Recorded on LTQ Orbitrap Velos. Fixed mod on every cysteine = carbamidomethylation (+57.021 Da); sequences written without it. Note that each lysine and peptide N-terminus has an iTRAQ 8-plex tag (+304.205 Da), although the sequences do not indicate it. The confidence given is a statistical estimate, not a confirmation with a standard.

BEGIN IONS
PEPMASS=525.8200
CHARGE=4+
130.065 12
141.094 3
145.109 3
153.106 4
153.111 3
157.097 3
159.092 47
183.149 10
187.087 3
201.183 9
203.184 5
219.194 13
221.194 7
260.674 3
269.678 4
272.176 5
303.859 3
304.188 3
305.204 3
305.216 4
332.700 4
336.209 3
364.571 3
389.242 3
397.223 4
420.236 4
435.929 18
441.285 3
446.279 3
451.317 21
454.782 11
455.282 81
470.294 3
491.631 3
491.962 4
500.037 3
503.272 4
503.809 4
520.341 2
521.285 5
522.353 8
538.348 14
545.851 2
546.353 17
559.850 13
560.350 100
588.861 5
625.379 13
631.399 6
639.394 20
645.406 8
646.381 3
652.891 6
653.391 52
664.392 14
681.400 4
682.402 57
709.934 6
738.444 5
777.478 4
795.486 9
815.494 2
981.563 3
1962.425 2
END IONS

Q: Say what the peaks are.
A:
560.350 b5^2+
455.282 b3^2+
682.402 y4
653.391 b6^2+
159.092 Imm-W
451.317 y1
664.392 y4-H2O
538.348 y2
625.379 y3
795.486 y5
709.934 b7^2+
738.444 b8^2+
305.216 intact tag
332.700 y4-H2O^2+
397.223 internal PIW
777.478 y5-H2O
420.236 b1
503.809 b4^2+
269.678 y2^2+
981.563 y6
446.279 b3-H2O^2+
304.188 y3-H2O^2+
260.674 y2-H2O^2+
389.242 y5-H2O^2+
520.341 y2-H2O

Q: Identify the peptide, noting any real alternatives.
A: DGKPIWLGSSK (confident)